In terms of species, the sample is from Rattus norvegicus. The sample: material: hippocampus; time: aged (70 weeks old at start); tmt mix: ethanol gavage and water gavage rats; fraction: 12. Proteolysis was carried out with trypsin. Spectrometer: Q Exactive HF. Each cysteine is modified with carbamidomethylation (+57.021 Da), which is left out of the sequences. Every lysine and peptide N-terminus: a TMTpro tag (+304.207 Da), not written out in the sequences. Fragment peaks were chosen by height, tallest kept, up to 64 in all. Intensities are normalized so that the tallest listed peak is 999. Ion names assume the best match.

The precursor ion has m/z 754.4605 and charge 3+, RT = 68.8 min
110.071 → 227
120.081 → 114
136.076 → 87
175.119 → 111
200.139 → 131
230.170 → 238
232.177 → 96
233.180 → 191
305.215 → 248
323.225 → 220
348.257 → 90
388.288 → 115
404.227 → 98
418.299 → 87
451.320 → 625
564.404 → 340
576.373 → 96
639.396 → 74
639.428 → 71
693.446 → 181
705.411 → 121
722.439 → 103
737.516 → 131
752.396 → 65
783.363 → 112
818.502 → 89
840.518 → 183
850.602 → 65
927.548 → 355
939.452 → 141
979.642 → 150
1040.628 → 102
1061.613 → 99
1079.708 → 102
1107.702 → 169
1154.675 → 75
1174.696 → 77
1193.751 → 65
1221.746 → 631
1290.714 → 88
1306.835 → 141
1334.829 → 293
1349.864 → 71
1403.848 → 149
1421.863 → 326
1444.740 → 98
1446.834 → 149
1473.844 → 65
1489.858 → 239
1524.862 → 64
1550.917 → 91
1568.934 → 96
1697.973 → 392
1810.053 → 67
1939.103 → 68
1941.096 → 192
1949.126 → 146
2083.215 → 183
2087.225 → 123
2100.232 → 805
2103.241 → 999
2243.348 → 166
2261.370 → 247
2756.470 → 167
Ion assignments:
y1 +K	451.320
y2 +I	564.404
y3 +E	693.446
y4 +F	840.518
y5 +S	927.548
y6 +L	1040.628
y7 +N	1154.675
y10 +LEQ	1524.862
b1 +K	737.516
b2 +L	850.602
b3 +E	979.642
b4 +Q	1107.702
b5 +N	1221.746
b6 +L	1334.829
b7 +S	1421.863
b8 +F	1568.934
b9 +E	1697.973
b7-18	1403.848
b8-18	1550.917
a4	1079.708
a5	1193.751
a6	1306.835
parent	2261.370
imm(F)	120.081
whole tag	305.215
ID: KLEQNLSFEIK (99%)
Calculated mass: 2260.3613 Da
Share of listed intensity explained: 46%
Observed mass: 2260.360 Da
Order taken from the database: none